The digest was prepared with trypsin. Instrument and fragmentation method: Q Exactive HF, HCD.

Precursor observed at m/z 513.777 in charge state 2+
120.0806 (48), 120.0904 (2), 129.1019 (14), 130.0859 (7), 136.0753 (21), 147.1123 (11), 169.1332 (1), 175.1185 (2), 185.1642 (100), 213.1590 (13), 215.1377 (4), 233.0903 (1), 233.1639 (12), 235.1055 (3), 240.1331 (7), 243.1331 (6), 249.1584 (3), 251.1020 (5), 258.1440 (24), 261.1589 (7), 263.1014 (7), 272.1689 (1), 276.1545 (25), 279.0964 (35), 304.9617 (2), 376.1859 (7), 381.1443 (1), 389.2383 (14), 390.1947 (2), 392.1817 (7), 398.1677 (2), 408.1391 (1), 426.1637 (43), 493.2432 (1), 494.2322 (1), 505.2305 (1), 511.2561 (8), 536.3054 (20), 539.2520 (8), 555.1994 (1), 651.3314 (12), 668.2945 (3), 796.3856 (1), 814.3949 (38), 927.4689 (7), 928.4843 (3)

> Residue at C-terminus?
Lysine (K)

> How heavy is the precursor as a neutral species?
That works out to 1025.539 Da: (m/z − 1.00728) × 2.

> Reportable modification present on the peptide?
Nope.

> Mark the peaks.
- y(1), 147.1123
- y(2), 276.1545
- y(3), 389.2383
- y(4), 536.3054
- y(5), 651.3314
- y(6), 814.3949
- b(2), 213.1590
- y(1)-H2O, 129.1019
- y(1)-NH3, 130.0859
- y(2)-H2O, 258.1440
- y(6)-H2O, 796.3856
- a(2), 185.1642
- internal IE-CO, 215.1377
- internal FI-CO, 233.1639
- internal DF-CO, 235.1055
- internal IE, 243.1331
- internal YD-CO, 251.1020
- internal FI, 261.1589
- internal DF, 263.1014
- internal YD, 279.0964
- internal DFI, 376.1859
- internal IYD, 392.1817
- internal YDF, 426.1637
- internal DFIE, 505.2305
- internal IYDF, 539.2520
- imm. F, 120.0806
- imm. Y, 136.0753

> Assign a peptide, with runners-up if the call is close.
VIYDFIEK, 99%

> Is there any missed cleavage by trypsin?
Count: 0.

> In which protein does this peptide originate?
Actin nucleation-promoting factor WASL (Wasl, Q91YD9), residues 251 to 258.